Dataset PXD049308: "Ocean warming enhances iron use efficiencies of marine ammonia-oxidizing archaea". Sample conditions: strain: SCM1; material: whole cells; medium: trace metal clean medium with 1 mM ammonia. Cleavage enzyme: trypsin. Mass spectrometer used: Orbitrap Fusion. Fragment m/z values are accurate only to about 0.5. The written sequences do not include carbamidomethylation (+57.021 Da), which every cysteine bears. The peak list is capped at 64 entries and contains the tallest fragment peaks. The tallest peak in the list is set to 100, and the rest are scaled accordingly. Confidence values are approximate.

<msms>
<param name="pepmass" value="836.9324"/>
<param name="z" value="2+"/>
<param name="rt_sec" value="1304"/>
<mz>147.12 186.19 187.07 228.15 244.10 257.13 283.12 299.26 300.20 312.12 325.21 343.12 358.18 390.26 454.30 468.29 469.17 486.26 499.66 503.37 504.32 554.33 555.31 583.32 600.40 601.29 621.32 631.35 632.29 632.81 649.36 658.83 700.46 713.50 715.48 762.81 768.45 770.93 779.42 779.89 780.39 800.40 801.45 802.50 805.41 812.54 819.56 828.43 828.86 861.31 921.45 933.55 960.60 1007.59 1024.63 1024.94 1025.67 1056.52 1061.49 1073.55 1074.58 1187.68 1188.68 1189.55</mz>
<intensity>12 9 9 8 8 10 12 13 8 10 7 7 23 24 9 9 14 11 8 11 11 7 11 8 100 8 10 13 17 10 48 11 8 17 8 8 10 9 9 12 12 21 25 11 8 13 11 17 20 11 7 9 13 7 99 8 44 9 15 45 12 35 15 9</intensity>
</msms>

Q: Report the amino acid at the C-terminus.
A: Lysine, K.

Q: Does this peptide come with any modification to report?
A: No, none.

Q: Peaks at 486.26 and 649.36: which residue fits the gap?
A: The residue matching the gap of 163.10 is tyrosine (Y), residue mass 163.06.

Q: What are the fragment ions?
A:
147.12,y1 +K
390.26,y3 +NE
503.37,y4 +I
600.40,y5 +P
713.50,y6 +I
812.54,y7 +V
1024.63,y9 +PD
1187.68,y10 +Y
715.48,y12++ +NK
779.42,y14++ +AG
187.07,b2 +DA
244.10,b3 +G
358.18,b4 +N
486.26,b5 +K
649.36,b6 +Y
861.31,b8 +PD
960.60,b9 +V
1073.55,b10 +I
583.32,y5-NH3
1007.59,y9-NH3
468.29,b5-H2O
469.17,b5-NH3
631.35,b6-H2O
632.29,b6-NH3
1056.52,b10-NH3
621.32,a6
601.29,y5 isotope
1074.58,b10 isotope
1188.68,y10 isotope

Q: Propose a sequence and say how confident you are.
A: DAGNKYPDVIPINEK
Confidence: very high

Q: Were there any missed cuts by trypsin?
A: Missed cleavages: 1; C-terminal to K5.

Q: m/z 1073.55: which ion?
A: The peak at m/z 1073.55 is b10: the first 10 residues (DAGNKYPDVI), charge 1+.

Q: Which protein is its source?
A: Phosphoglycerate mutase (Nmar_0537, A9A220), residues 251 to 265.

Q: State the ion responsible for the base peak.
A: The ion y5 accounts for m/z 600.40: the last 5 residues (PINEK), charge 1+.